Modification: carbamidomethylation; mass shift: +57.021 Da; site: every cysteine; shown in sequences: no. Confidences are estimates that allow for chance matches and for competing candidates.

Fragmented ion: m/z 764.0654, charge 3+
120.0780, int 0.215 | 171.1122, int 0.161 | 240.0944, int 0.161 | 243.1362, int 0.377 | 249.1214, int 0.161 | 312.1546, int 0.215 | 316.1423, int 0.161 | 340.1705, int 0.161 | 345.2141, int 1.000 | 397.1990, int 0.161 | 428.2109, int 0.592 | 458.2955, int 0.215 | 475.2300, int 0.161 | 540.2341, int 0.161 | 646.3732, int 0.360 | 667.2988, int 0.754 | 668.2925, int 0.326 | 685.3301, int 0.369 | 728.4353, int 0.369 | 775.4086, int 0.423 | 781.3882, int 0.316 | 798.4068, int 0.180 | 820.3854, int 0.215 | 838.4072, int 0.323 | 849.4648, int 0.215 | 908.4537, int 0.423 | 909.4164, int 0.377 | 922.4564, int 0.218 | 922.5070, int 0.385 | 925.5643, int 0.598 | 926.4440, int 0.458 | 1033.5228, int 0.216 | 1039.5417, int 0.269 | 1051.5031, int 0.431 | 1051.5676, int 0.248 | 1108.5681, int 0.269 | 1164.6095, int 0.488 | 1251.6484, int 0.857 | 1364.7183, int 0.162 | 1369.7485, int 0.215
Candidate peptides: {"EQLENALGAISLEFESTLPTK": "probable"}
Formula: C101H164N24O36
Precursor error: +0.2 ppm
Bond coverage: 8 of 20
Observed mass: 2289.174 Da
Peak assignments: 345.2141 [y3] | 458.2955 [y4] | 646.3732 [y6] | 775.4086 [y7] | 1164.6095 [y10] | 1251.6484 [y11] | 1364.7183 [y12] | 798.4068 [b7] | 926.4440 [b9] | 1039.5417 [b10] | 1033.5228 [y9-H2O] | 240.0944 [b2-H2O] | 667.2988 [b6-H2O] | 668.2925 [b6-NH3] | 781.3882 [b7-NH3] | 838.4072 [b8-NH3] | 908.4537 [b9-H2O] | 909.4164 [b9-NH3] | 1108.5681 [b11-H2O] | 171.1122 [internal LG] | 428.2109 [internal LENA] | 120.0780 [imm F]

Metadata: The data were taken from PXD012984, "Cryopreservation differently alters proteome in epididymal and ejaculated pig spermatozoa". The material is from Sus scrofa domesticus. Protease used: trypsin. MS/MS acquired on TripleTOF 5600.